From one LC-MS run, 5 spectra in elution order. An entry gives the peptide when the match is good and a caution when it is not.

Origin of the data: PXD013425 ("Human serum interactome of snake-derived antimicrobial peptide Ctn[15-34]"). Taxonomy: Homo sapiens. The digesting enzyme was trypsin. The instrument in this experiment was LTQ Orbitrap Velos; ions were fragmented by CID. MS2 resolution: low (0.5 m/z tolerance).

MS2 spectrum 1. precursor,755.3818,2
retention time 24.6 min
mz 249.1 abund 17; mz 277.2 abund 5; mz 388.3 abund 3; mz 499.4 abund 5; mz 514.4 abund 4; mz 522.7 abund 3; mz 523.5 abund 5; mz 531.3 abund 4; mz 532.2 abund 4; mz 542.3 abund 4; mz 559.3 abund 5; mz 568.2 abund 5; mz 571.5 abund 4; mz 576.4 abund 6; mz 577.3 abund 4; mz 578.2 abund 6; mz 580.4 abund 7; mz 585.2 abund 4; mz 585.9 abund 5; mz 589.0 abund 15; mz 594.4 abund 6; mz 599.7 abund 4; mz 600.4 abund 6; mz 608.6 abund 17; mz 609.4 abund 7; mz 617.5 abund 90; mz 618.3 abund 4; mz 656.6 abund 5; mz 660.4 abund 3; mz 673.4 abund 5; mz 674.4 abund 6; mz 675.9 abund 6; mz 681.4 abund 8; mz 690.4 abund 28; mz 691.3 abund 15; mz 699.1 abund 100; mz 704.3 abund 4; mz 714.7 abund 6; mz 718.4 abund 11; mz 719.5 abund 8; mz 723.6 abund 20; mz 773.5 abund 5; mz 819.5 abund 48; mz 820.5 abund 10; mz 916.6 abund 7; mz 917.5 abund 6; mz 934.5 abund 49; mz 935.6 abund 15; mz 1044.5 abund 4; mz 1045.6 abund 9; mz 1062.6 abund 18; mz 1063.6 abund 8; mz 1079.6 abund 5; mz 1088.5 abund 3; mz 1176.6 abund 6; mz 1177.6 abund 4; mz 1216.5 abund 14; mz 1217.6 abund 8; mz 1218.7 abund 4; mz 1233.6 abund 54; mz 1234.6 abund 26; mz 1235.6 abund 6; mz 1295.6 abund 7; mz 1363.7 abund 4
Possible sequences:
- IYGNQDT[Formyl]SSQLKK (50%)
- IYGNQDTS[Formyl]SQLKK (25%)
- IYGNQDTSS[Formyl]QLKK (15%)
The peaks do not settle the modification site.
Source protein: Inter-alpha-trypsin inhibitor heavy chain H2 (ITIH2, P19823)
Assigned peaks, taking the likeliest candidate:
mz 249.1 abund 17 a2; mz 277.2 abund 5 b2; mz 388.3 abund 3 y3; mz 499.4 abund 5 y4-17; mz 514.4 abund 4 ?; mz 522.7 abund 3 ?; mz 523.5 abund 5 ?; mz 531.3 abund 4 ?; mz 532.2 abund 4 ?; mz 542.3 abund 4 ?; mz 559.3 abund 5 b5-17; mz 568.2 abund 5 ?; mz 571.5 abund 4 ?; mz 576.4 abund 6 b5; mz 577.3 abund 4 ?; mz 578.2 abund 6 ?; mz 580.4 abund 7 ?; mz 585.2 abund 4 ?; mz 585.9 abund 5 ?; mz 589.0 abund 15 y10^2; mz 594.4 abund 6 ?; mz 599.7 abund 4 ?; mz 600.4 abund 6 ?; mz 608.6 abund 17 ?; mz 609.4 abund 7 ?; mz 617.5 abund 90 y11^2; mz 618.3 abund 4 ?; mz 656.6 abund 5 ?; mz 660.4 abund 3 ?; mz 673.4 abund 5 ?; mz 674.4 abund 6 ?; mz 675.9 abund 6 ?; mz 681.4 abund 8 ?; mz 690.4 abund 28 y6; mz 691.3 abund 15 b6; mz 699.1 abund 100 y12^2; mz 704.3 abund 4 ?; mz 714.7 abund 6 ?; mz 718.4 abund 11 ?; mz 719.5 abund 8 ?; mz 723.6 abund 20 ?; mz 773.5 abund 5 ?; mz 819.5 abund 48 y7; mz 820.5 abund 10 ?; mz 916.6 abund 7 y8-18; mz 917.5 abund 6 ?; mz 934.5 abund 49 y8; mz 935.6 abund 15 y8 M+1; mz 1044.5 abund 4 y9-18; mz 1045.6 abund 9 y9-17; mz 1062.6 abund 18 y9; mz 1063.6 abund 8 y9 M+1; mz 1079.6 abund 5 ?; mz 1088.5 abund 3 ?; mz 1176.6 abund 6 y10; mz 1177.6 abund 4 y10 M+1; mz 1216.5 abund 14 y11-17; mz 1217.6 abund 8 ?; mz 1218.7 abund 4 ?; mz 1233.6 abund 54 y11; mz 1234.6 abund 26 y11 M+1; mz 1235.6 abund 6 b11; mz 1295.6 abund 7 ?; mz 1363.7 abund 4 b12

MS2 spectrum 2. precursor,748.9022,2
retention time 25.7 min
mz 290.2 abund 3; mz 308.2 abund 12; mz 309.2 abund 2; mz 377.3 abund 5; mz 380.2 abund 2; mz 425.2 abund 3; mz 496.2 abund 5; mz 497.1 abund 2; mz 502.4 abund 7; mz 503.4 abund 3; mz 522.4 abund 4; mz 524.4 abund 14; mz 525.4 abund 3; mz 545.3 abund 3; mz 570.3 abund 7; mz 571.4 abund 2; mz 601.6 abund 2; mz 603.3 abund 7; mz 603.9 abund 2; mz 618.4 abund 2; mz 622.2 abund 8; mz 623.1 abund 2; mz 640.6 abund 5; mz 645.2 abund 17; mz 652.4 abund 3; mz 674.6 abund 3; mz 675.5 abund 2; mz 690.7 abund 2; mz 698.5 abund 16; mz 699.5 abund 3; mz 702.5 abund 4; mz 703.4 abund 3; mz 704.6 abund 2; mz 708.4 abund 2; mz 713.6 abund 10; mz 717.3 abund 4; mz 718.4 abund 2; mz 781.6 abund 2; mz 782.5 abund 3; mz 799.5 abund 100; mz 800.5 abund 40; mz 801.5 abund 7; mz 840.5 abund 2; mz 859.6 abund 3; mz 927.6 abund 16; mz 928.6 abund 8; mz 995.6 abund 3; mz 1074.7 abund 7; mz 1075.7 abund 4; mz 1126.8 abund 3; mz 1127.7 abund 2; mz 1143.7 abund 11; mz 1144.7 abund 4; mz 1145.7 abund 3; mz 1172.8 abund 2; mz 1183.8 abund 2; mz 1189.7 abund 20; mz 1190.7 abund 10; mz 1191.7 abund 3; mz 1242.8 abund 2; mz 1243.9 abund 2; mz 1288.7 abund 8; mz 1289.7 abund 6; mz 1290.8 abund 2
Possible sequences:
- AHVS[Formyl]FKPTVAQQR (90%)
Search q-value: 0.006
Source protein: Inter-alpha-trypsin inhibitor heavy chain H2 (ITIH2, P19823)
Assigned peaks:
mz 290.2 abund 3 b3-18; mz 308.2 abund 12 b3; mz 309.2 abund 2 ?; mz 377.3 abund 5 ?; mz 380.2 abund 2 ?; mz 425.2 abund 3 ?; mz 496.2 abund 5 ?; mz 497.1 abund 2 ?; mz 502.4 abund 7 y4; mz 503.4 abund 3 y4 M+1; mz 522.4 abund 4 ?; mz 524.4 abund 14 ?; mz 525.4 abund 3 ?; mz 545.3 abund 3 ?; mz 570.3 abund 7 b5; mz 571.4 abund 2 b5 M+1; mz 601.6 abund 2 ?; mz 603.3 abund 7 ?; mz 603.9 abund 2 ?; mz 618.4 abund 2 ?; mz 622.2 abund 8 ?; mz 623.1 abund 2 ?; mz 640.6 abund 5 ?; mz 645.2 abund 17 y11^2; mz 652.4 abund 3 ?; mz 674.6 abund 3 ?; mz 675.5 abund 2 ?; mz 690.7 abund 2 ?; mz 698.5 abund 16 b6; mz 699.5 abund 3 b6 M+1; mz 702.5 abund 4 y6; mz 703.4 abund 3 ?; mz 704.6 abund 2 ?; mz 708.4 abund 2 ?; mz 713.6 abund 10 y12^2; mz 717.3 abund 4 ?; mz 718.4 abund 2 ?; mz 781.6 abund 2 ?; mz 782.5 abund 3 y7-17; mz 799.5 abund 100 y7; mz 800.5 abund 40 y7 M+1; mz 801.5 abund 7 ?; mz 840.5 abund 2 ?; mz 859.6 abund 3 ?; mz 927.6 abund 16 y8; mz 928.6 abund 8 y8 M+1; mz 995.6 abund 3 b9; mz 1074.7 abund 7 y9; mz 1075.7 abund 4 y9 M+1; mz 1126.8 abund 3 ?; mz 1127.7 abund 2 ?; mz 1143.7 abund 11 ?; mz 1144.7 abund 4 ?; mz 1145.7 abund 3 ?; mz 1172.8 abund 2 y10-17; mz 1183.8 abund 2 ?; mz 1189.7 abund 20 y10; mz 1190.7 abund 10 y10 M+1; mz 1191.7 abund 3 ?; mz 1242.8 abund 2 ?; mz 1243.9 abund 2 ?; mz 1288.7 abund 8 y11; mz 1289.7 abund 6 y11 M+1; mz 1290.8 abund 2 ?

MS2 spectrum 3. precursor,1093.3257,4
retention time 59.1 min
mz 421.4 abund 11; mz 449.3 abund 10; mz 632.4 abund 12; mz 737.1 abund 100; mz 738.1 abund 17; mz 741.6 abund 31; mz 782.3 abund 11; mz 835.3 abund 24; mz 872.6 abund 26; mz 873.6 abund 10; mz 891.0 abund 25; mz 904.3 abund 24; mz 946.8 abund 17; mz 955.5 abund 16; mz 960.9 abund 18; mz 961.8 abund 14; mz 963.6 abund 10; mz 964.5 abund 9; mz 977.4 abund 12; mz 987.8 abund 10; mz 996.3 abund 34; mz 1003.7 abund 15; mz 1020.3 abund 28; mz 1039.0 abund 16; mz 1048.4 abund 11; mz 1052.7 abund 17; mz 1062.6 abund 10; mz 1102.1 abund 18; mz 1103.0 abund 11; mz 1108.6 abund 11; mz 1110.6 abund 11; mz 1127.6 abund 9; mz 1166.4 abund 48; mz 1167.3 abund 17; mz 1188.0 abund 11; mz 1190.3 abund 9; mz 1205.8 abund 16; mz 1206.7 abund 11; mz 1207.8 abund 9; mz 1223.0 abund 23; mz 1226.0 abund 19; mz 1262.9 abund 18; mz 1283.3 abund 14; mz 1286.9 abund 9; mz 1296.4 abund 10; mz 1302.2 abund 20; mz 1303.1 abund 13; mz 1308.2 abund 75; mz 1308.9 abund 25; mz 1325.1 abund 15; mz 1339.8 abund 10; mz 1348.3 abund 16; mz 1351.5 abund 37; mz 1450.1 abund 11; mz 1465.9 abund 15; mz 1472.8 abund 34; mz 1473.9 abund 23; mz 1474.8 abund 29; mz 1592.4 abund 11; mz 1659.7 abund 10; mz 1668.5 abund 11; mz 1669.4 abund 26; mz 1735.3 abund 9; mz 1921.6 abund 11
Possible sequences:
- VVLHPDFNIQNYNHDIALVQLQEPVPLGPHVMPVC[Carbamidomethyl]LPR at M+1 (40%)
- VVLHPDFNIQNYN[Deamidated]HDIALVQLQEPVPLGPHVMPVC[Carbamidomethyl]LPR (15%)
- VVLHPDFNIQN[Deamidated]YNHDIALVQLQEPVPLGPHVMPVC[Carbamidomethyl]LPR (10%)
- VVLHPDFN[Deamidated]IQNYNHDIALVQLQEPVPLGPHVMPVC[Carbamidomethyl]LPR (10%)
Assigned peaks, taking the likeliest candidate:
mz 421.4 abund 11 a4; mz 449.3 abund 10 b4; mz 632.4 abund 12 ?; mz 737.1 abund 100 y13^2; mz 738.1 abund 17 ?; mz 741.6 abund 31 y6; mz 782.3 abund 11 ?; mz 835.3 abund 24 y15^2; mz 872.6 abund 26 y7; mz 873.6 abund 10 y7 M+1; mz 891.0 abund 25 ?; mz 904.3 abund 24 b15^2; mz 946.8 abund 17 ?; mz 955.5 abund 16 ?; mz 960.9 abund 18 b16^2 or b25-18^3; mz 961.8 abund 14 ?; mz 963.6 abund 10 y17^2; mz 964.5 abund 9 ?; mz 977.4 abund 12 y26^3; mz 987.8 abund 10 ?; mz 996.3 abund 34 b17^2; mz 1003.7 abund 15 ?; mz 1020.3 abund 28 y18^2; mz 1039.0 abund 16 ?; mz 1048.4 abund 11 ?; mz 1052.7 abund 17 b18^2; mz 1062.6 abund 10 ?; mz 1102.1 abund 18 b19^2; mz 1103.0 abund 11 ?; mz 1108.6 abund 11 y9; mz 1110.6 abund 11 ?; mz 1127.6 abund 9 ?; mz 1166.4 abund 48 b20^2; mz 1167.3 abund 17 ?; mz 1188.0 abund 11 ?; mz 1190.3 abund 9 y21^2; mz 1205.8 abund 16 y10; mz 1206.7 abund 11 y10 M+1; mz 1207.8 abund 9 ?; mz 1223.0 abund 23 b21^2; mz 1226.0 abund 19 y22^2; mz 1262.9 abund 18 y11; mz 1283.3 abund 14 ?; mz 1286.9 abund 9 b22^2; mz 1296.4 abund 10 ?; mz 1302.2 abund 20 ?; mz 1303.1 abund 13 ?; mz 1308.2 abund 75 ?; mz 1308.9 abund 25 ?; mz 1325.1 abund 15 ?; mz 1339.8 abund 10 y24^2; mz 1348.3 abund 16 ?; mz 1351.5 abund 37 b23^2; mz 1450.1 abund 11 ?; mz 1465.9 abund 15 ?; mz 1472.8 abund 34 y13; mz 1473.9 abund 23 y13 M+1; mz 1474.8 abund 29 ?; mz 1592.4 abund 11 ?; mz 1659.7 abund 10 ?; mz 1668.5 abund 11 ?; mz 1669.4 abund 26 ?; mz 1735.3 abund 9 ?; mz 1921.6 abund 11 ?

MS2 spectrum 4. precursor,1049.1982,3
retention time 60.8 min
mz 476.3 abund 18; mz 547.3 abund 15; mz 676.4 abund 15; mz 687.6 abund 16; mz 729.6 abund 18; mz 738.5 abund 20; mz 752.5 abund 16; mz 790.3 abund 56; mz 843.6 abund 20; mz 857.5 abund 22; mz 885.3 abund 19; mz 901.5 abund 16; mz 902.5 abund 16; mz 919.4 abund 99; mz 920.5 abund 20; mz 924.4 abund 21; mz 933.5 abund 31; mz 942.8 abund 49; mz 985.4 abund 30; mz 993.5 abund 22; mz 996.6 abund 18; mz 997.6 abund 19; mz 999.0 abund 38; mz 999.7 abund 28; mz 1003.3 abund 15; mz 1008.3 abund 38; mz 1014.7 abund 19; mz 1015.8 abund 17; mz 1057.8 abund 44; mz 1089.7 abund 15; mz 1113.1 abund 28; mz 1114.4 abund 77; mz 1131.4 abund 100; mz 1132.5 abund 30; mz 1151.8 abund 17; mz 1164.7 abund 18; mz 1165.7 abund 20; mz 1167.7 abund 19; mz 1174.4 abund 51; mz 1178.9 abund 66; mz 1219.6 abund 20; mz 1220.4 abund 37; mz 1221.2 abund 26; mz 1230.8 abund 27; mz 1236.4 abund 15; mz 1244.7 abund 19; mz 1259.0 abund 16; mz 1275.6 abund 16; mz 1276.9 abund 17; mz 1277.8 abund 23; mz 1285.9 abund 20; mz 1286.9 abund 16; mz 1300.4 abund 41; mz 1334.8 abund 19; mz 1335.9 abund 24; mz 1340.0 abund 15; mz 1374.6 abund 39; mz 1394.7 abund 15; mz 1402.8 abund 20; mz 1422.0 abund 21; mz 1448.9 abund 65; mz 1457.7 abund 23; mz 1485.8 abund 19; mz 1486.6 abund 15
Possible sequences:
- SILQMSLDHHIVTPLTS[Formyl]LVIENEAGDER (30%)
- SILQMSLDHHIVT[Formyl]PLTSLVIENEAGDER (25%)
- SILQMS[Formyl]LDHHIVTPLTSLVIENEAGDER (15%)
- SILQMSLDHHIVTPLT[Formyl]SLVIENEAGDER (10%)
The peaks do not settle the modification site.
Source protein: Inter-alpha-trypsin inhibitor heavy chain H2 (ITIH2, P19823)
Assigned peaks, taking the likeliest candidate:
mz 476.3 abund 18 y4; mz 547.3 abund 15 y5; mz 676.4 abund 15 y6; mz 687.6 abund 16 ?; mz 729.6 abund 18 ?; mz 738.5 abund 20 b13^2; mz 752.5 abund 16 ?; mz 790.3 abund 56 y7; mz 843.6 abund 20 b15^2; mz 857.5 abund 22 ?; mz 885.3 abund 19 ?; mz 901.5 abund 16 ?; mz 902.5 abund 16 ?; mz 919.4 abund 99 y8; mz 920.5 abund 20 y8 M+1; mz 924.4 abund 21 ?; mz 933.5 abund 31 ?; mz 942.8 abund 49 ?; mz 985.4 abund 30 ?; mz 993.5 abund 22 ?; mz 996.6 abund 18 ?; mz 997.6 abund 19 ?; mz 999.0 abund 38 b18-18^2; mz 999.7 abund 28 ?; mz 1003.3 abund 15 ?; mz 1008.3 abund 38 b18^2; mz 1014.7 abund 19 ?; mz 1015.8 abund 17 ?; mz 1057.8 abund 44 b19^2; mz 1089.7 abund 15 ?; mz 1113.1 abund 28 ?; mz 1114.4 abund 77 b20^2; mz 1131.4 abund 100 y10; mz 1132.5 abund 30 y10 M+1; mz 1151.8 abund 17 ?; mz 1164.7 abund 18 ?; mz 1165.7 abund 20 ?; mz 1167.7 abund 19 ?; mz 1174.4 abund 51 ?; mz 1178.9 abund 66 b21^2; mz 1219.6 abund 20 ?; mz 1220.4 abund 37 ?; mz 1221.2 abund 26 ?; mz 1230.8 abund 27 ?; mz 1236.4 abund 15 ?; mz 1244.7 abund 19 y11; mz 1259.0 abund 16 ?; mz 1275.6 abund 16 b11; mz 1276.9 abund 17 ?; mz 1277.8 abund 23 ?; mz 1285.9 abund 20 ?; mz 1286.9 abund 16 ?; mz 1300.4 abund 41 b23^2; mz 1334.8 abund 19 ?; mz 1335.9 abund 24 b24^2; mz 1340.0 abund 15 ?; mz 1374.6 abund 39 b12; mz 1394.7 abund 15 ?; mz 1402.8 abund 20 ?; mz 1422.0 abund 21 b26^2; mz 1448.9 abund 65 ?; mz 1457.7 abund 23 b13-18; mz 1485.8 abund 19 ?; mz 1486.6 abund 15 ?

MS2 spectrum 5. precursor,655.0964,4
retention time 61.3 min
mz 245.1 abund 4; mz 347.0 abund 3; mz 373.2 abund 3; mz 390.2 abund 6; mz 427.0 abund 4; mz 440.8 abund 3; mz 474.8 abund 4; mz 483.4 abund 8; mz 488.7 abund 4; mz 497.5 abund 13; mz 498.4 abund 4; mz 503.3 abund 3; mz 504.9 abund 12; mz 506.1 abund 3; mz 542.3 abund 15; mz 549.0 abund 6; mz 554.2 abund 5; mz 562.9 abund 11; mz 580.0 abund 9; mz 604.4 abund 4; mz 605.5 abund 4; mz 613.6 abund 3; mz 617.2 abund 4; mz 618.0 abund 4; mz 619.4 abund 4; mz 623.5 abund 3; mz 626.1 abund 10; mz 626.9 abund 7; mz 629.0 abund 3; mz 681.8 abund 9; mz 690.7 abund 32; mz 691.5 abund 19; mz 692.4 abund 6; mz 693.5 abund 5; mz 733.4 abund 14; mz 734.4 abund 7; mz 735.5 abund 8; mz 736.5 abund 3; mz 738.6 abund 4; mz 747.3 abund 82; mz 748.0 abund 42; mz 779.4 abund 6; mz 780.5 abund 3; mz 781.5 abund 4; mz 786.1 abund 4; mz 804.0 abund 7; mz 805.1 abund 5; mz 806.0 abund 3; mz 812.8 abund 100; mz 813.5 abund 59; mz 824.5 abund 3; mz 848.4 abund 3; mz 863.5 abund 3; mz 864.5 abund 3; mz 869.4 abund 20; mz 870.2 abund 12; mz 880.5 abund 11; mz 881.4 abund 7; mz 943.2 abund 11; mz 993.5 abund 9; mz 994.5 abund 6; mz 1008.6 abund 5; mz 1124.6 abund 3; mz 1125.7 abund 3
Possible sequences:
- FNKPFVFLMIEQN[Deamidated]TKSPLFMGK (80%)
- FNKPFVFLMIEQ[Deamidated]NTKSPLFMGK (15%)
The peaks do not settle the modification site.
Source protein: Alpha-1-antitrypsin (SERPINA1, P01009)
Assigned peaks, taking the likeliest candidate:
mz 245.1 abund 4 b2-17; mz 347.0 abund 3 ?; mz 373.2 abund 3 b3-17; mz 390.2 abund 6 b3; mz 427.0 abund 4 ?; mz 440.8 abund 3 ?; mz 474.8 abund 4 ?; mz 483.4 abund 8 ?; mz 488.7 abund 4 ?; mz 497.5 abund 13 b8^2; mz 498.4 abund 4 ?; mz 503.3 abund 3 ?; mz 504.9 abund 12 y9^2; mz 506.1 abund 3 ?; mz 542.3 abund 15 y14^3; mz 549.0 abund 6 ?; mz 554.2 abund 5 ?; mz 562.9 abund 11 b9^2; mz 580.0 abund 9 y15^3; mz 604.4 abund 4 ?; mz 605.5 abund 4 ?; mz 613.6 abund 3 ?; mz 617.2 abund 4 ?; mz 618.0 abund 4 ?; mz 619.4 abund 4 ?; mz 623.5 abund 3 ?; mz 626.1 abund 10 y11^2; mz 626.9 abund 7 ?; mz 629.0 abund 3 ?; mz 681.8 abund 9 y12-18^2; mz 690.7 abund 32 y12^2; mz 691.5 abund 19 ?; mz 692.4 abund 6 ?; mz 693.5 abund 5 ?; mz 733.4 abund 14 b6; mz 734.4 abund 7 b6 M+1; mz 735.5 abund 8 ?; mz 736.5 abund 3 ?; mz 738.6 abund 4 ?; mz 747.3 abund 82 y13^2; mz 748.0 abund 42 ?; mz 779.4 abund 6 y7; mz 780.5 abund 3 y7 M+1; mz 781.5 abund 4 ?; mz 786.1 abund 4 ?; mz 804.0 abund 7 ?; mz 805.1 abund 5 ?; mz 806.0 abund 3 ?; mz 812.8 abund 100 y14^2; mz 813.5 abund 59 ?; mz 824.5 abund 3 ?; mz 848.4 abund 3 ?; mz 863.5 abund 3 b7-17; mz 864.5 abund 3 ?; mz 869.4 abund 20 y15^2; mz 870.2 abund 12 ?; mz 880.5 abund 11 b7; mz 881.4 abund 7 b7 M+1; mz 943.2 abund 11 y16^2; mz 993.5 abund 9 b8; mz 994.5 abund 6 b8 M+1; mz 1008.6 abund 5 y9; mz 1124.6 abund 3 b9; mz 1125.7 abund 3 ?